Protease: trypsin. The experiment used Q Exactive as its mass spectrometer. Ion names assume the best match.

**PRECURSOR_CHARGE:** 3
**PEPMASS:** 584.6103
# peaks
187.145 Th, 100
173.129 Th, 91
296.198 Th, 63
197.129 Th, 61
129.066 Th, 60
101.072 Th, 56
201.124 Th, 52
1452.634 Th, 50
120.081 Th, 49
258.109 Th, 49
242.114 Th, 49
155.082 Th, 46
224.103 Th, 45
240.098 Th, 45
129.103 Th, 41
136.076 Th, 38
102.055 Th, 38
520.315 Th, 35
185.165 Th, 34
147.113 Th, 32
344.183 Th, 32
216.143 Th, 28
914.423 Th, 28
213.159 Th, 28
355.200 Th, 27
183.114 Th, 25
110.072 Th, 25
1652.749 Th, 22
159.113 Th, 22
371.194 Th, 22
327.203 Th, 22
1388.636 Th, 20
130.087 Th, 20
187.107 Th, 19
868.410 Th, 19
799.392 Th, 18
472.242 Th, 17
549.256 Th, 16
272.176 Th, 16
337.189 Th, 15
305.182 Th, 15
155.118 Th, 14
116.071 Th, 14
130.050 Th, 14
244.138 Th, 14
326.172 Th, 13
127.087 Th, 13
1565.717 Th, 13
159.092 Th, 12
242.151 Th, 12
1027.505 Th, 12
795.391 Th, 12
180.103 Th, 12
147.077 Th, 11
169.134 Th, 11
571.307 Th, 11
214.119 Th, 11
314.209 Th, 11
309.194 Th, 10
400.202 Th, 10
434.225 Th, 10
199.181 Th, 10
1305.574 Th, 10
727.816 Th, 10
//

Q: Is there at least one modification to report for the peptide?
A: Yes (oxidation on M4).

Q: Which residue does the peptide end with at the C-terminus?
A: K (lysine).

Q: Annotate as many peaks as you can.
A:
147.113,y1 +K
305.182,y3 +SA
434.225,y4 +E
549.256,y5 +D
799.392,y7 +HI
400.202,y7²⁺
914.423,y8 +D
1027.505,y9 +L
1452.634,y12 +M[Oxidation]DY
1565.717,y13 +I
1652.749,y14 +S
187.107,b2 +VS
129.103,y1-H2O
130.087,y1-NH3
201.124,y2-NH3
1388.636,y12-CH4SO
159.113,a2
102.055,immonium E
110.072,immonium H
136.076,immonium Y

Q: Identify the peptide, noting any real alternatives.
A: VSIM[Oxidation]DYLDHIDESAK, confident